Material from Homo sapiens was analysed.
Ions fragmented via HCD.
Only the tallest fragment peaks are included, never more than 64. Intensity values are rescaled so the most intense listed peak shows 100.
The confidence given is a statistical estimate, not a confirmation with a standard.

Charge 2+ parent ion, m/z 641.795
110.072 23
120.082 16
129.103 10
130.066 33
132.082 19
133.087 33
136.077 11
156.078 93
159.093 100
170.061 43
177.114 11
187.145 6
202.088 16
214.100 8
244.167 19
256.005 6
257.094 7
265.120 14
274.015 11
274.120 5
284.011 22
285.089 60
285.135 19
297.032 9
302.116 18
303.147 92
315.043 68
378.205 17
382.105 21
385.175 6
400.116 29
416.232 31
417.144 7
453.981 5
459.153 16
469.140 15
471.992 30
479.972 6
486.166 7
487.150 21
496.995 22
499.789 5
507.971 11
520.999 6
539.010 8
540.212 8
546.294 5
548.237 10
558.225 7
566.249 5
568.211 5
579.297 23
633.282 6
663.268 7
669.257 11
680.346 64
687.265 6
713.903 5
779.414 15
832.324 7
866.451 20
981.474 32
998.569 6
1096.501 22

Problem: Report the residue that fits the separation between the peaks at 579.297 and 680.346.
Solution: Observed 101.049, residue mass 101.048, matched to threonine (T).

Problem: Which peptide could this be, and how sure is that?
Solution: WDDSVTYIFH [99%]

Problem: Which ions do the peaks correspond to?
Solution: H immonium 110.072 | F immonium 120.082 | Y immonium 136.077 | y1 156.078 | W immonium 159.093 | int(TY) 265.120 | a2 274.120 | y2-H2O 285.135 | b2 302.116 | y2 303.147 | int(TYI) 378.205 | y3 416.232 | b3 417.144 | b4-H2O 486.166 | y4 579.297 | prec-NH3^2 633.282 | y5 680.346 | y6 779.414 | y7 866.451 | y8 981.474 | y9 1096.501

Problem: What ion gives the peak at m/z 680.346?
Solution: The ion at m/z 680.346 is y5, corresponding to the last 5 residues (TYIFH), charge 1+.

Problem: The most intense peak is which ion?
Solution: m/z 159.093 is due to W immonium, that is, the immonium ion of tryptophan.